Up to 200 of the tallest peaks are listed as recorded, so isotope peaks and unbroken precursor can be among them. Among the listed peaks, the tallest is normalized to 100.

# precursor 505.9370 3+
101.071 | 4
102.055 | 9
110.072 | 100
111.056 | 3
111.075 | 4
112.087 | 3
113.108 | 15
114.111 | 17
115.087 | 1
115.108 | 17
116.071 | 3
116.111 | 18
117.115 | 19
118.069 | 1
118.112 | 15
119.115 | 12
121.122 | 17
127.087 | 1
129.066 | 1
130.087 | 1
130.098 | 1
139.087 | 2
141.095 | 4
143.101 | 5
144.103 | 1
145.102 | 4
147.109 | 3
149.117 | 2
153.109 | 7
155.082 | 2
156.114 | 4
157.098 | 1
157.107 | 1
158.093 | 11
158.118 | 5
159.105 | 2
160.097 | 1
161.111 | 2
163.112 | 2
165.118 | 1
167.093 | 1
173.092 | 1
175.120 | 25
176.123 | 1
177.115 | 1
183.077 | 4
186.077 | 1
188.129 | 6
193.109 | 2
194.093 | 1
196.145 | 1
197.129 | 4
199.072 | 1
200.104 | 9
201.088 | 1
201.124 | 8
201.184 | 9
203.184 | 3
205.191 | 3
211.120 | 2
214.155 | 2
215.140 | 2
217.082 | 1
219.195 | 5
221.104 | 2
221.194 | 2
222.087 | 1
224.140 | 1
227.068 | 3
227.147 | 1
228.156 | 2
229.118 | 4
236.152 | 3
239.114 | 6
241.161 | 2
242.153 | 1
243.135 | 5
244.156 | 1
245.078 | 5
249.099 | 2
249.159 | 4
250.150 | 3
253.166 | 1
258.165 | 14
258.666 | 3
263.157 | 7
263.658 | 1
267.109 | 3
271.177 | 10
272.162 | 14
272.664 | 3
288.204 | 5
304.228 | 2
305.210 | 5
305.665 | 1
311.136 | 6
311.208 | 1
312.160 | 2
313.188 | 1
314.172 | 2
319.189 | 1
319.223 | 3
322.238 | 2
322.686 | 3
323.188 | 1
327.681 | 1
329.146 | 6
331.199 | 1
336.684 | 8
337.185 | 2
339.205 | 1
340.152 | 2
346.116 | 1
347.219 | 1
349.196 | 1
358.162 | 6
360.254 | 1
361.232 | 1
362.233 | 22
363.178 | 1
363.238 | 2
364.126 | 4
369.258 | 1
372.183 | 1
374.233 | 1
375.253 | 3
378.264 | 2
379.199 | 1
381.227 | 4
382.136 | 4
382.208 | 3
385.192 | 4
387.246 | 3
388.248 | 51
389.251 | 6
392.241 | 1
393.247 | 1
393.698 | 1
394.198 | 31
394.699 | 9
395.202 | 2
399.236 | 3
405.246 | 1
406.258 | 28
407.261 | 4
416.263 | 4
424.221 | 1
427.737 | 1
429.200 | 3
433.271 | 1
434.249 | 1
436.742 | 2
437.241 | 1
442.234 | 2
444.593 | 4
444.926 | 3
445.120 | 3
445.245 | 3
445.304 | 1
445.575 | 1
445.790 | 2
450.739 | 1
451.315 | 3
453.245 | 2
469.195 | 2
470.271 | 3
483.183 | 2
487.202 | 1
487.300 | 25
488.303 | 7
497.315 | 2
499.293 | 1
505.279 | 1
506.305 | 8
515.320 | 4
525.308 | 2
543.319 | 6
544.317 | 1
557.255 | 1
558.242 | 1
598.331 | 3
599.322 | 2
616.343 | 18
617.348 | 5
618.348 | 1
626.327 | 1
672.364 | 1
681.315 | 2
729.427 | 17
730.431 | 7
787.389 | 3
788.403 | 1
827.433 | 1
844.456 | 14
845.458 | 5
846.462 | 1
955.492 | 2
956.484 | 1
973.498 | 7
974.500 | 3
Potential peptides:
  (+304.21)-THEDIEAQIR (confidence 99%)
Mods: an iTRAQ 8-plex tag on the N-terminus
Error: -6.9 ppm
Share of listed intensity explained: 68%
Neutral mass: 1514.789 Da
Fragment ions: 101.07 imm. Q, 102.06 imm. E, 110.07 imm. H, 111.08 imm. H 13C, 112.09 imm. R-NH3, 113.11 tag reporter, 114.11 tag reporter, 115.11 tag reporter, 116.11 tag reporter, 117.12 tag reporter, 118.11 tag reporter, 119.12 tag reporter, 121.12 tag reporter, 157.11 y1-H2O, 158.09 y1-NH3, 173.09 internal-EA-CO, 175.12 y1, 176.12 y1 13C, 183.08 internal-EA-H2O, 200.10 internal-AQ, 201.09 internal-EA, 201.12 internal-DI-CO, 214.16 internal-QI-CO, 215.14 internal-IE-CO, 217.08 internal-ED-CO, 227.07 internal-ED-H2O, 229.12 internal-DI, 239.11 internal-HE-CO, 242.15 internal-QI, 243.14 internal-IE, 244.16 y4 2+, 245.08 internal-ED, 249.10 internal-HE-H2O, 263.16 b2-H2O 2+, 263.66 b2-H2O 2+ 13C, 267.11 internal-HE, 271.18 y2-NH3, 272.16 b2 2+, 272.66 b2 2+ 13C, 288.20 y2, 305.21 whole tag, 311.14 internal-EAQ-H2O, 313.19 internal-AQI, 314.17 internal-IEA, 327.68 b3-H2O 2+, 329.15 internal-EAQ, 336.68 b3 2+, 337.19 b3 2+ 13C, 340.15 internal-EDI-H2O, 358.16 internal-EDI, 364.13 internal-HED-H2O, 378.26 a1, 382.14 internal-HED, 385.19 b4-H2O 2+, 394.20 b4 2+, 394.70 b4 2+ 13C, 395.20 b4 2+ 13C2, 399.24 y3-NH3, 406.26 b1, 407.26 b1 13C, 416.26 y3, 429.20 internal-DIEA, 442.23 internal-IEAQ, 450.74 b5 2+, 470.27 y4-NH3, 487.20 internal-EDIE, 487.30 y4, 488.30 y4 13C, 515.32 a2, 525.31 b2-H2O, 543.32 b2, 544.32 b2 13C, 598.33 y5-H2O, 599.32 y5-NH3, 616.34 y5, 617.35 y5 13C, 618.35 y5 13C2, 672.36 b3, 729.43 y6, 730.43 y6 13C, 787.39 b4, 788.40 b4 13C, 827.43 y7-NH3, 844.46 y7, 845.46 y7 13C, 846.46 y7 13C2, 955.49 y8-H2O, 956.48 y8-H2O 13C, 973.50 y8, 974.50 y8 13C

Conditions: Taxon: Rattus rattus. The sample: material: INS-1E insulinoma cells; strain: INS-1E. The peptides result from digestion with trypsin. The spectra come from LTQ Orbitrap Velos, and fragmentation was by HCD.